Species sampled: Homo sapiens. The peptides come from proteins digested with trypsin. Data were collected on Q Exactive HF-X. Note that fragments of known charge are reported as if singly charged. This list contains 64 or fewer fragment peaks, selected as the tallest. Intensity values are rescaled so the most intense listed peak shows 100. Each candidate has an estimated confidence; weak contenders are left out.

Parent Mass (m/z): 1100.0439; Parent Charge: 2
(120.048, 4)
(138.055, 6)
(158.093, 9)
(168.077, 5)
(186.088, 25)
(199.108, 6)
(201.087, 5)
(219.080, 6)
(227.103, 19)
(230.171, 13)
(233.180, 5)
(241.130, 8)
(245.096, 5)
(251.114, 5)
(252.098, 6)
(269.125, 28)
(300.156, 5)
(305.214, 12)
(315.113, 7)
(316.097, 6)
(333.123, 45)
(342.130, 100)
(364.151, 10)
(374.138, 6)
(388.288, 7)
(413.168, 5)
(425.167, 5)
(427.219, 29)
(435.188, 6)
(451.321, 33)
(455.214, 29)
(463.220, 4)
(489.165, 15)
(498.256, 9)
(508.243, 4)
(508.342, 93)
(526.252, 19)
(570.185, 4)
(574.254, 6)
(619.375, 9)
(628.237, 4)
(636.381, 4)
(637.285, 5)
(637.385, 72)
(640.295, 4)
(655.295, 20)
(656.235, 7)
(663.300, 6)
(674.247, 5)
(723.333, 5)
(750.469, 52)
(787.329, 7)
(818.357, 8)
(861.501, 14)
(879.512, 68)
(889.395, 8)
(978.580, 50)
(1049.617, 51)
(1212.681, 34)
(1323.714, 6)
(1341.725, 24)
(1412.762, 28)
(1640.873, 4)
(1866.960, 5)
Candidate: NAM(ox)PEDIAEYAVEIEGK(tmtpro) (0.99)
Mods: oxidation on M3 and a TMTpro tag on K17 | Intensity explained: 86% | Bond coverage: 14 of 16 | Taxon: Homo sapiens
Peaks accounted for: 451.321 y(1) | 508.342 y(2) | 637.385 y(3) | 750.469 y(4) | 879.512 y(5) | 978.580 y(6) | 1049.617 y(7) | 1212.681 y(8) | 1341.725 y(9) | 1412.762 y(10) | 1640.873 y(12) | 1866.960 y(14) | 186.088 b(2) | 333.123 b(3) | 674.247 b(6) | 787.329 b(7) | 619.375 y(3)-H2O | 861.501 y(5)-H2O | 1323.714 y(9)-H2O | 168.077 b(2)-H2O | 269.125 b(3)-CH4SO | 315.113 b(3)-H2O | 316.097 b(3)-NH3 | 656.235 b(6)-H2O | 723.333 b(7)-CH4SO | 158.093 a(2) | 199.108 internal PE-CO | 201.087 internal AE | 219.080 internal AM(ox) | 227.103 internal PE | 245.096 internal M(ox)P | 300.156 internal DIA | 342.130 internal PED | 364.151 internal AEY | 374.138 internal M(ox)PE | 435.188 internal AEYA | 455.214 internal PEDI | 463.220 internal EYAV | 489.165 internal M(ox)PED | 526.252 internal PEDIA | 655.295 internal PEDIAE | 305.214 whole tag